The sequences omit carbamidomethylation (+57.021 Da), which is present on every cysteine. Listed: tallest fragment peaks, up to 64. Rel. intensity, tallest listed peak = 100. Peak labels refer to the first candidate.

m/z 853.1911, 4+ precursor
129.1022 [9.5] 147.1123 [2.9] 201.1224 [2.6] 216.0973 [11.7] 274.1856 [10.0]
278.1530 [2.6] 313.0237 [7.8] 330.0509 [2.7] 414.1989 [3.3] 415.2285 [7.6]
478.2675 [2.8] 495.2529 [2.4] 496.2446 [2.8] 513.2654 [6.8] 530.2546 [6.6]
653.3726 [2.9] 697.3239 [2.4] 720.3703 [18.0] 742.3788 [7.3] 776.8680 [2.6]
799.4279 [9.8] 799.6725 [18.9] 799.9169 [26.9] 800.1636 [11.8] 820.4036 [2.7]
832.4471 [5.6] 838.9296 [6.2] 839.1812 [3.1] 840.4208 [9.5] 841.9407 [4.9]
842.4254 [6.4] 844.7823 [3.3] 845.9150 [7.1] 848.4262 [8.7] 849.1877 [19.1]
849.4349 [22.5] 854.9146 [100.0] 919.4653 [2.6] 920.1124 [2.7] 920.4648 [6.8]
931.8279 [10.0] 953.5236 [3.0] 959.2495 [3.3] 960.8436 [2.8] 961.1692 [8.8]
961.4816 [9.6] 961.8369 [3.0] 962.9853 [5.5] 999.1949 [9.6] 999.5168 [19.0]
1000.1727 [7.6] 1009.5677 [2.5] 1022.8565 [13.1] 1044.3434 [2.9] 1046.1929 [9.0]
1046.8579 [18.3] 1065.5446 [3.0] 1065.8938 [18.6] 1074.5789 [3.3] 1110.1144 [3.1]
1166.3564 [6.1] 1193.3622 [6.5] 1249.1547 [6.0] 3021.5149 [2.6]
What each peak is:
274.1856 y2 +VR
653.3726 y5 +HLE
832.4471 y13^2
1009.5677 y16^2 +LLQ
931.8279 y23^3
960.8436 y24^3 +S
1022.8565 y26^3 +AD
1065.5446 y27^3 +K
216.0973 b2 +SQ
415.2285 b4 +KA
530.2546 b5 +D
1046.1929 b27^3
697.3239 b7-NH3
Call: SQKADSPSIDYAELLQHFEKVQNKHLEVR 90%
Mods: none
Molecular formula: C150H237N43O48
Protein: Protein VAC14 homolog (VAC14, Q08AM6)
Order not fixed by the main ion series: S1-Q2, P7-E13, L14-Q16, H17-K24, H25-E27, V28-R29

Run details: Sample origin: Homo sapiens. Digestion of the proteins employed trypsin. Fragmentation was carried out by HCD.